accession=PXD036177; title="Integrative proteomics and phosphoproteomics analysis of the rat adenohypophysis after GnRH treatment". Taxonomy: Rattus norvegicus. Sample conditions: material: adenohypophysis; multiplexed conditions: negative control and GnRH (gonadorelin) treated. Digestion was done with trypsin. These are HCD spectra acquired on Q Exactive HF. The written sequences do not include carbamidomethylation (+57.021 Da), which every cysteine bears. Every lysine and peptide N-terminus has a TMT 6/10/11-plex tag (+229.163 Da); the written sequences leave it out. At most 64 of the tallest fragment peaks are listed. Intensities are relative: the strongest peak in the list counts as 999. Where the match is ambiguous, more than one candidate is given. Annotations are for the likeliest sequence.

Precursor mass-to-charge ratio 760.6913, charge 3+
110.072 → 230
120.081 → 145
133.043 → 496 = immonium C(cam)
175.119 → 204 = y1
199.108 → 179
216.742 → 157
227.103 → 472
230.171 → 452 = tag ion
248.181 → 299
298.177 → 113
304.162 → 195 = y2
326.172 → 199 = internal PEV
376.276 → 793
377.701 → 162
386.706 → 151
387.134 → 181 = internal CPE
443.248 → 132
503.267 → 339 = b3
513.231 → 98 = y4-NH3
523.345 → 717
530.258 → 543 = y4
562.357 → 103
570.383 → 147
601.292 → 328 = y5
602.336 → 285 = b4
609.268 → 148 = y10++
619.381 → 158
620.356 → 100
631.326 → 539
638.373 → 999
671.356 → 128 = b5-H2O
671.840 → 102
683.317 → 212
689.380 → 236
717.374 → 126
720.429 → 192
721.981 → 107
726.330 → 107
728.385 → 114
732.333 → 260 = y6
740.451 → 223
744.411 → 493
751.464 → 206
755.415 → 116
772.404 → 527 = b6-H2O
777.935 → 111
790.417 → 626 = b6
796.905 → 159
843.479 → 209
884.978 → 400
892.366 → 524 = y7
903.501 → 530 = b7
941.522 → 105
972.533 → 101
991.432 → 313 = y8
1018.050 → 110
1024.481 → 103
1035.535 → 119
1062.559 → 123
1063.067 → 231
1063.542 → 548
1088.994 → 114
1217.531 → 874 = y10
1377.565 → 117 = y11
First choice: ASDVSTLCPEVCMAPEER
How sure: 99%
Competing matches: none in contention
Mods: only the fixed ones
Monoisotopic mass: 2279.0435 Da
Matched intensity: 42%
Backbone bonds with an ion: 12 of 17
Taxon: Rattus norvegicus
Order taken from the database: A1-D3, S5-T6, P9-E10, P15-E16